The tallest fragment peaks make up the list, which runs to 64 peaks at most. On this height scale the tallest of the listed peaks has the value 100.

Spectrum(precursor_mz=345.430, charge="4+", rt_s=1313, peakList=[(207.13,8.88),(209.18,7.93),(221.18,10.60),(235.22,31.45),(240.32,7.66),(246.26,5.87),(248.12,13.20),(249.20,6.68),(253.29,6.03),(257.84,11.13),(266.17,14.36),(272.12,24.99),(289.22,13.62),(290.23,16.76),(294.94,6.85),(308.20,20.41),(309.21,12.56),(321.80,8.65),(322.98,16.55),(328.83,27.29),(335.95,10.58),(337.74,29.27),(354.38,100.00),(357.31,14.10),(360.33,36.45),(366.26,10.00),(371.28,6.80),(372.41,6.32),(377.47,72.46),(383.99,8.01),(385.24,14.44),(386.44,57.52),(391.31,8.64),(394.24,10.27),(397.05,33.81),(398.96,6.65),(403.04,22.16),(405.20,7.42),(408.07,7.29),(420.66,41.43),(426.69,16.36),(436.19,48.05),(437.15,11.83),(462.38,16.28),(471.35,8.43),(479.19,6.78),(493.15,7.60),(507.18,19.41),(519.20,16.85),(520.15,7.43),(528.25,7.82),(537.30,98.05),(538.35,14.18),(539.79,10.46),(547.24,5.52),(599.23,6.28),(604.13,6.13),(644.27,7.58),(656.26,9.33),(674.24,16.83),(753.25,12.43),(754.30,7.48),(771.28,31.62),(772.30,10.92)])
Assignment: TAGAHGIPHTFNR
Match probability: 0.99
Modified residues: none
Elemental formula: C60H91N21O17
Calculated monoisotopic mass: 1377.6902 Da
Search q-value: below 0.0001
From protein: Glutamate-1-semialdehyde 2,1-aminomutase (hemL, P30949)
Neutral mass: 1377.691 Da
Order not fixed by the main ion series: T1-A2, G3-A4, N12-R13
Interpreted peaks: y2 = 289.22, y3 = 436.19, y4 = 537.30, y5 = 674.24, y5 2+ = 337.74, y6 = 771.28, y6 2+ = 386.44, y8 2+ = 471.35, y9 2+ = 539.79, y9 3+ = 360.33, y11 3+ = 403.04, b6 2+ = 248.12, y2-NH3 = 272.12, y4-H2O = 519.20, y5-H2O = 656.26, y3 13C = 437.15, y4 13C = 538.35, y6 13C = 772.30

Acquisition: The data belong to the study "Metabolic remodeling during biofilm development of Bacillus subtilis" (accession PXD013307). Origin (species): Bacillus subtilis subsp. subtilis NCIB 3610 = ATCC 6051 = DSM 10. Digestion protease: trypsin. Fragmentation | HCD. Fragment masses are of low resolution, good to about 0.5 m/z.